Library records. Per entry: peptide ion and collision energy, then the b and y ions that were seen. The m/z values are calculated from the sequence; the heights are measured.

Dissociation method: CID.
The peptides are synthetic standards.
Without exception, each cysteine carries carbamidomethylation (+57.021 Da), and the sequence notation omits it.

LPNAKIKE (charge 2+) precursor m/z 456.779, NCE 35
ion 148.060: 3 <y1>; ion 211.144: 4 <b2>; ion 276.155: 3 <y2>; ion 325.187: 1 <b3>; ion 351.711: 10 <y6^2>
ion 383.253: 28 <b7^2>; ion 389.239: 2 <y3>; ion 396.224: 2 <b4>; ion 400.237: 100 <y7^2>; ion 517.334: 3 <y4>
ion 524.319: 3 <b5>; ion 588.372: 6 <y5>; ion 637.403: 5 <b6>; ion 702.414: 16 <y6>; ion 765.498: 6 <b7>
ion 799.467: 7 <y7>

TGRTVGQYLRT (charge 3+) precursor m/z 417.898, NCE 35
ion 120.066: 2 <y1>; ion 159.076: 1 <b2>; ion 208.616: 1 <b4^2>; ion 258.150: 10 <b5^2>; ion 276.167: 26 <y2>
ion 286.661: 3 <b6^2>; ion 315.178: 3 <b3>; ion 340.690: 10 <y5^2>; ion 350.690: 24 <b7^2>; ion 369.201: 10 <y6^2>
ion 389.251: 74 <y3>; ion 432.222: 15 <b8^2>; ion 488.764: 2 <b9^2>; ion 515.294: 32 <b5>; ion 547.309: 10 <y9^2>
ion 552.314: 100 <y4>; ion 566.815: 52 <b10^2>; ion 572.315: 16 <b6>; ion 575.820: 16 <y10^2>; ion 680.373: 6 <y5>
ion 700.374: 16 <b7>; ion 737.394: 9 <y6>

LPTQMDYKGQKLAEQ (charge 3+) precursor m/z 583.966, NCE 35
ion 211.144: 3 <b2>; ion 276.119: 1 <y2>; ion 312.192: 1 <b3>; ion 440.250: 2 <b4>; ion 451.259: 4 <y8^2>
ion 460.240: 2 <y4>; ion 517.752: 2 <b9^2>; ion 532.790: 100 <y9^2>; ion 571.291: 3 <b5>; ion 588.335: 2 <y5>
ion 590.304: 5 <y10^2>; ion 645.829: 3 <b11^2>; ion 655.824: 15 <y11^2>; ion 686.318: 40 <b6>; ion 702.371: 5 <b12^2>
ion 716.394: 2 <y6>; ion 719.853: 8 <y12^2>; ion 737.890: 6 <b13^2>; ion 770.377: 32 <y13^2>; ion 773.415: 17 <y7>
ion 802.411: 56 <b14^2>; ion 818.904: 26 <y14^2>; ion 849.381: 3 <b7>; ion 977.476: 2 <b8>

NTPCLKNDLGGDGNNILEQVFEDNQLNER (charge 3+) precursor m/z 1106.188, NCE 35
ion 357.684: 1 <b6^2>; ion 418.204: 9 <y3>; ion 472.219: 1 <b8^2>; ion 473.181: 1 <b4>; ion 528.761: 2 <b9^2>
ion 531.289: 15 <y4>; ion 586.265: 3 <b5>; ion 632.302: 2 <y10^2>; ion 659.347: 7 <y5>; ion 671.806: 2 <b13^2>
ion 696.331: 4 <y11^2>; ion 714.360: 3 <b6>; ion 728.828: 4 <b14^2>; ion 760.852: 2 <y12^2>; ion 773.390: 26 <y6>
ion 785.849: 6 <b15^2>; ion 817.394: 5 <y13^2>; ion 828.403: 7 <b7>; ion 842.391: 21 <b16^2>; ion 873.936: 4 <y14^2>
ion 888.417: 37 <y7>; ion 898.933: 10 <b17^2>; ion 930.958: 1 <y15^2>; ion 943.430: 12 <b8>; ion 963.455: 12 <b18^2>
ion 1016.490: 16 <y17^2>; ion 1017.460: 59 <y8>; ion 1027.484: 21 <b19^2>; ion 1056.514: 17 <b9>; ion 1074.004: 17 <y18^2>
ion 1077.018: 56 <b20^2>; ion 1113.536: 3 <b10>; ion 1131.025: 8 <y20^2>; ion 1150.552: 11 <b21^2>; ion 1164.528: 100 <y9>
ion 1170.557: 3 <b11>; ion 1187.567: 15 <y21^2>; ion 1215.074: 7 <b22^2>; ion 1245.081: 4 <y22^2>; ion 1263.596: 30 <y10>
ion 1272.587: 20 <b23^2>; ion 1285.584: 17 <b12>; ion 1302.102: 3 <y23^2>; ion 1329.609: 8 <b24^2>; ion 1342.606: 5 <b13>
ion 1366.150: 5 <y24^2>; ion 1391.655: 23 <y11>; ion 1393.638: 17 <b25^2>; ion 1422.692: 6 <y25^2>; ion 1450.180: 13 <b26^2>
ion 1456.649: 6 <b14>; ion 1502.707: 4 <y26^2>; ion 1507.201: 5 <b27^2>; ion 1520.698: 23 <y12>; ion 1551.233: 36 <y27^2>
ion 1570.691: 4 <b15>; ion 1571.723: 11 <b28^2>; ion 1633.782: 22 <y13>; ion 1683.776: 5 <b16>; ion 1796.860: 4 <b17>
ion 1925.902: 5 <b18>